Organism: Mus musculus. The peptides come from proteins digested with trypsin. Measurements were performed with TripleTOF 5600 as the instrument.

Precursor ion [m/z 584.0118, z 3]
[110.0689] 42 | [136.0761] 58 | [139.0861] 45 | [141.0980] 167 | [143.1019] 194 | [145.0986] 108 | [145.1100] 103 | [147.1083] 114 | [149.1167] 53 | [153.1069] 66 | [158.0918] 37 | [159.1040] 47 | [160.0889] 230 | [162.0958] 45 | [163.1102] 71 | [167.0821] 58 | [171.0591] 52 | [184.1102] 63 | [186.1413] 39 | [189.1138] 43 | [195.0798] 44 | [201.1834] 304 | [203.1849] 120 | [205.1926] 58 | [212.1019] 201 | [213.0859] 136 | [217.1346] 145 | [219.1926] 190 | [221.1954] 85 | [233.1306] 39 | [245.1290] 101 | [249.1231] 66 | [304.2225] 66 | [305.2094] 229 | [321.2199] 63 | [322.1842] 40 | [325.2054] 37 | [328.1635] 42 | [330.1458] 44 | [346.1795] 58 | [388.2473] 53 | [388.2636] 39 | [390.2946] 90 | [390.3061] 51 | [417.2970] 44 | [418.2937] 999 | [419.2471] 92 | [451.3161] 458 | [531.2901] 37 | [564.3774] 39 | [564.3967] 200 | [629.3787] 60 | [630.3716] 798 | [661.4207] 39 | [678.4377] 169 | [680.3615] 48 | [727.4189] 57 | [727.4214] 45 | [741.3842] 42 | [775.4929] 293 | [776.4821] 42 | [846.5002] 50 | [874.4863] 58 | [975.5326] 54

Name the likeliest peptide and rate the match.
[iTRAQ8plex]-LPDPFTPNLK[iTRAQ8plex]
Certainty: high, 99%

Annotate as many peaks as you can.
- int PN, 212.1019
- int PD, 213.0859
- int FT, 249.1231
- cleaved tag, 305.2094
- y4^2, 388.2473
- a1, 390.2946
- b1, 418.2937
- y1, 451.3161
- y2, 564.3967
- b3, 630.3716
- y3-NH3, 661.4207
- y3, 678.4377
- b4, 727.4214
- y4, 775.4929
- b5, 874.4863
- b6, 975.5326

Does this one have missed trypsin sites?
Zero.

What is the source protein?
CCR4-NOT transcription complex subunit 1 (Cnot1, Q6ZQ08), residues 2141 to 2150.

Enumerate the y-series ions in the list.
y1, y2, y3 and y4.